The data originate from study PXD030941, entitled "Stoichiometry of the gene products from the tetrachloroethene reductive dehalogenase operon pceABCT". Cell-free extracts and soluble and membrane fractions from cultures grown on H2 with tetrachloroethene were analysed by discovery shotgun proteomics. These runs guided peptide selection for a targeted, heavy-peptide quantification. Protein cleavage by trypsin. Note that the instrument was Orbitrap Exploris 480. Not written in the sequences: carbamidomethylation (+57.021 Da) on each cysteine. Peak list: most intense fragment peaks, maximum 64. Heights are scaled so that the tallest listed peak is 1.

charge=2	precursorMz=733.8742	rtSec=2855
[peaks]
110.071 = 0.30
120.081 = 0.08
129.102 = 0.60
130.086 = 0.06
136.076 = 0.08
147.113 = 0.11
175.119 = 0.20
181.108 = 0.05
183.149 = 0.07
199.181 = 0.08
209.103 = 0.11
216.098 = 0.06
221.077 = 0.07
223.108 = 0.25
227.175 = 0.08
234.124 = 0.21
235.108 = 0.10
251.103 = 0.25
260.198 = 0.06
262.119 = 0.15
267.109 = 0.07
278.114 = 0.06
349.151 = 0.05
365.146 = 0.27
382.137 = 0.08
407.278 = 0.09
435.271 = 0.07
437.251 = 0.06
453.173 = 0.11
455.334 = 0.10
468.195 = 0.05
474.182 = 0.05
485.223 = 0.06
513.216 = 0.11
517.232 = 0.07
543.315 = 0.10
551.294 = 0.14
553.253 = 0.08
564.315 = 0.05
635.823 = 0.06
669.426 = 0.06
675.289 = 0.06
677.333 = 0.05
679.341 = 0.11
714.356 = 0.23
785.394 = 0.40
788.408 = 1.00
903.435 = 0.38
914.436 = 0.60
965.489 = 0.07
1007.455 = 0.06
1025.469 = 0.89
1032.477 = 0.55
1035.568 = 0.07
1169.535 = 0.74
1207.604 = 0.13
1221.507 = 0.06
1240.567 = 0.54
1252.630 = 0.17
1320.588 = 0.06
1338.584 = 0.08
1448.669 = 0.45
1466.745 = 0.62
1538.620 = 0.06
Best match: LLAHEDPTMNVAR
Chance of being right: 99%
PTMs: none
Monoisotopic mass: 1465.7347 Da
Intensity explained: 42%
Backbone bonds with an ion: 7 of 12
Neutral mass: 1465.734 Da
What each peak is: y1 at 175.12, y7 at 788.41, y8 at 903.44, y9 at 1032.48, y10 at 1169.54, y11 at 1240.57, y12^2+ at 677.33, b2 at 227.18, b4 at 435.27, b5 at 564.32, b6 at 679.34, b10-NH3^2+ at 553.25, a2 at 199.18, a4 at 407.28, prec at 1466.75, internal HED at 382.14, internal AHED at 453.17, imm H at 110.07